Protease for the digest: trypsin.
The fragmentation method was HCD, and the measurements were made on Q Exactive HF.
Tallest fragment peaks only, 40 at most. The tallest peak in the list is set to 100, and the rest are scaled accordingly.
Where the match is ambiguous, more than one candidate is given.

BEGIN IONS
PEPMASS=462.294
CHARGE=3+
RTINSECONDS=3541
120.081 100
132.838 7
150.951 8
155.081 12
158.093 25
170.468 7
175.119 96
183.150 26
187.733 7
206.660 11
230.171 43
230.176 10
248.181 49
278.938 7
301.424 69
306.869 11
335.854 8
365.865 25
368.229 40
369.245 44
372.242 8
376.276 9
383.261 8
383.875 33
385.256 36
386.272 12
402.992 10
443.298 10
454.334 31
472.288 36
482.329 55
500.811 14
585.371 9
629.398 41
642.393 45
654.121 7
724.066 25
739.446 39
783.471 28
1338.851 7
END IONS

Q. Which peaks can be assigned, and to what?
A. 120.08 is F immonium, 155.08 is PG internal, 158.09 is y(1)-NH3, 175.12 is y(1), 230.17 is whole tag, 368.23 is y(3)-NH3, 372.24 is b(4)^2+, 385.26 is y(3), 386.27 is b(1), 472.29 is y(4), 482.33 is b(2)-NH3, 500.81 is b(7)^2+, 585.37 is y(5), 629.40 is b(3)-NH3, 642.39 is y(6), 739.45 is y(7), 783.47 is b(5)-NH3

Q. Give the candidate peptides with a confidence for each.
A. (tmt)-RIFPGLSPLR
Conf.: 99%
Competing matches: nothing close

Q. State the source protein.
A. F-actin-uncapping protein LRRC16A (Carmil1, Q6EDY6), residues 116 to 125.